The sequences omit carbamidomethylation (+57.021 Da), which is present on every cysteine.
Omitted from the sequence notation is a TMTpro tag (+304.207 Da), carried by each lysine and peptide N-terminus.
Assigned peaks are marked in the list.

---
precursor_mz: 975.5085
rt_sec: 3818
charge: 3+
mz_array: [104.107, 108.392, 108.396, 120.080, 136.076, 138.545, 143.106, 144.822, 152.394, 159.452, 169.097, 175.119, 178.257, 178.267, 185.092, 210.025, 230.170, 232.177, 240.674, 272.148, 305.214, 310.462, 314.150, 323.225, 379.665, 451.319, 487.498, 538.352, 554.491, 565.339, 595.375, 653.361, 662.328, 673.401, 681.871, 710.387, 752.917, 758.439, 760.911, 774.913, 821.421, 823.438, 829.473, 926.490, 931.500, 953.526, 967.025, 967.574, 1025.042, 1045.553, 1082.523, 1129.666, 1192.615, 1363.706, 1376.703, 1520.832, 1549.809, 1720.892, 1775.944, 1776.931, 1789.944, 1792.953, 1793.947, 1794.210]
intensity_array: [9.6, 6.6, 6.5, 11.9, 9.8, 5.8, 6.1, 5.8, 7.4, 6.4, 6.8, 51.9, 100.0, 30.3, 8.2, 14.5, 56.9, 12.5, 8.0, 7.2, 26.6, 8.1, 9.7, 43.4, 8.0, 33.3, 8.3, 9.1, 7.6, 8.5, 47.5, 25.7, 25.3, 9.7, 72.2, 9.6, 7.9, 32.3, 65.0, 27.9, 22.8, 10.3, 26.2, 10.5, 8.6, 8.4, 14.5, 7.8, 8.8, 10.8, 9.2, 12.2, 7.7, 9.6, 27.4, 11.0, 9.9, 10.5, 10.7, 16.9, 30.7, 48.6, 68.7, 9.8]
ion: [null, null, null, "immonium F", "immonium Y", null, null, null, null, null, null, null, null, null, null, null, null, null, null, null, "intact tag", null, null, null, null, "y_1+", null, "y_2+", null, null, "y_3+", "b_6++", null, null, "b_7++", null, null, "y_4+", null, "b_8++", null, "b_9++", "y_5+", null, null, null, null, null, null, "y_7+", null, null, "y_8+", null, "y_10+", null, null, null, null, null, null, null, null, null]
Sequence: KYCSGTGWPSFSEAYGSK (99%)
Mods: only the fixed ones; Elemental formula: C114[13C]21H201N25[15N]6O38S; Calculated mass: 2923.4996 Da; Precursor mass error: +1.4 ppm; Share of listed intensity explained: 30%; Cleavages seen: 11 of 17; Protein match: Methionine-R-sulfoxide reductase B2, mitochondrial (Msrb2, Q78J03); Organism: Mus musculus

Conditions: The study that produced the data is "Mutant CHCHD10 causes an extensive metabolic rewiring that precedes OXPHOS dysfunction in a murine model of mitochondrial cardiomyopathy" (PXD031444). Taxonomy: Mus musculus. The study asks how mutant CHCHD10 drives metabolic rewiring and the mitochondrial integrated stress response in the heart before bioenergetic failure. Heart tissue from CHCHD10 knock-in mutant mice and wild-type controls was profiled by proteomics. The sample: material: heart. The protein sample was treated with trypsin for digestion. Acquisition details: instrument Orbitrap Fusion Lumos, fragmentation HCD.